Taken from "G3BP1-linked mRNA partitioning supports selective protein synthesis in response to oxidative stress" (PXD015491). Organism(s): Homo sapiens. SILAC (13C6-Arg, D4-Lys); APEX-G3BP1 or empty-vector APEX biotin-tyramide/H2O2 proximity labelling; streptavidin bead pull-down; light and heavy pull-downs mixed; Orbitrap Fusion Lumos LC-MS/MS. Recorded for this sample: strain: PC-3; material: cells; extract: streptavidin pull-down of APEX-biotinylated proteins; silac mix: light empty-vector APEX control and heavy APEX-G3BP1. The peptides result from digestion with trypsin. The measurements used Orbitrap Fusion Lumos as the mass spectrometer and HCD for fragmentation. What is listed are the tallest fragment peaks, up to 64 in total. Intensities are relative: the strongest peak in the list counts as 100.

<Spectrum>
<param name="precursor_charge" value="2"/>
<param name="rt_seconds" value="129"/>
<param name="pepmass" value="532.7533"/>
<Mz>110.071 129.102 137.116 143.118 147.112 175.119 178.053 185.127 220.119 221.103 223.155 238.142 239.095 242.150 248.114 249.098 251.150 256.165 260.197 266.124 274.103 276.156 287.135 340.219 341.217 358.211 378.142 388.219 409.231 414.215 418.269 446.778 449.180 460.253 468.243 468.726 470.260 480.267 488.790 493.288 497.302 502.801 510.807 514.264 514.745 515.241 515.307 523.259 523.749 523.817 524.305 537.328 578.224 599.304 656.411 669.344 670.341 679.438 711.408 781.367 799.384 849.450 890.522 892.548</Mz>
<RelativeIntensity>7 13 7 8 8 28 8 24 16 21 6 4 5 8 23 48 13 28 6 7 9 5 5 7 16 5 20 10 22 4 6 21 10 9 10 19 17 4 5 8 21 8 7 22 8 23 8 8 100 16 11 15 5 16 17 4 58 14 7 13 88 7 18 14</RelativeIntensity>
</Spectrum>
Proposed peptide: QHEAEEGVR[+10.0083]
Certainty: almost certain
Runners-up: none found
PTMs: a heavy SILAC label on R9 | Calculated mass: 1063.4922 Da | Error: -0.1 ppm | Cleavages seen: 7 of 8 | Source protein: Plectin (PLEC, Q15149) | Organism: Homo sapiens | Neutral mass: 1063.492 Da | Residues whose order the peaks leave open: G7-V8
Annotation: 185.13 = y1 | 341.22 = y3 | 470.26 = y4 | 599.30 = y5 | 670.34 = y6 | 799.38 = y7 | 468.73 = y8 2+ | 266.12 = b2 | 781.37 = y7-H2O | 248.11 = b2-H2O | 249.10 = b2-NH3 | 378.14 = b3-NH3 | 449.18 = b4-NH3 | 578.22 = b5-NH3 | 523.75 = parent-H2O 2+ | 110.07 = H immonium